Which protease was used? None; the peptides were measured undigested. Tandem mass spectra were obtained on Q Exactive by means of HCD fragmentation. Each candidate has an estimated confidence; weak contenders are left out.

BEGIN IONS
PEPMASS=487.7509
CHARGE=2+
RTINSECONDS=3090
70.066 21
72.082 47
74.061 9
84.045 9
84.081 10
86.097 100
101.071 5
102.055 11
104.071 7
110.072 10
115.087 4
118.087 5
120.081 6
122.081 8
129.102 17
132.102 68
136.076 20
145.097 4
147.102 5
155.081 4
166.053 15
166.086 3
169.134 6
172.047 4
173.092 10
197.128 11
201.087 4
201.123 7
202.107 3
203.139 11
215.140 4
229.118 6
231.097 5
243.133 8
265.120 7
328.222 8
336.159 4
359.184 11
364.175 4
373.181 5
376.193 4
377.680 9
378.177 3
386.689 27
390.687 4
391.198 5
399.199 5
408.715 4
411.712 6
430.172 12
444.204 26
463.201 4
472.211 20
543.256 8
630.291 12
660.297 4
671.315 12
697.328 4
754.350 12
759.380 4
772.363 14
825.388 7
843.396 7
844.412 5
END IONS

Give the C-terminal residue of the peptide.
L/I = leucine or isoleucine.

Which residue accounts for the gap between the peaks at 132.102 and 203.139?
Taking the difference yields 71.037, in agreement with alanine (A), residue mass 71.037.

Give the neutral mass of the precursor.
973.487 Da, found by subtracting 1.00728 from the m/z and multiplying the difference by 2.

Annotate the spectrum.
T immonium at 74.06, E-H2O immonium at 84.05, L/I immonium at 86.10, Q immonium at 101.07, E immonium at 102.06, H immonium at 110.07, y1 at 132.10, Y immonium at 136.08, internal TA-CO at 145.10, internal TA-H2O at 155.08, internal TA at 173.09, y2 at 203.14, a2 at 265.12, b5^2+ at 336.16, b6-H2O^2+ at 377.68, b6^2+ at 386.69, b3 at 430.17, b4 at 543.26, b5 at 671.32, b6-H2O at 754.35, b6 at 772.36, b7-H2O at 825.39, b7 at 843.40

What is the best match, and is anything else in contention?
YEHIQTAL - very high

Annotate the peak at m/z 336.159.
What appears at m/z 336.159 is b5^2+, namely the first 5 residues (YEHIQ), charge 2+.

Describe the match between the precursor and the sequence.
The calculated value is m/z 487.7507, and the resulting error is +0.4 ppm.

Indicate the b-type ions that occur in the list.
b3, b4, b5, b6 and b7.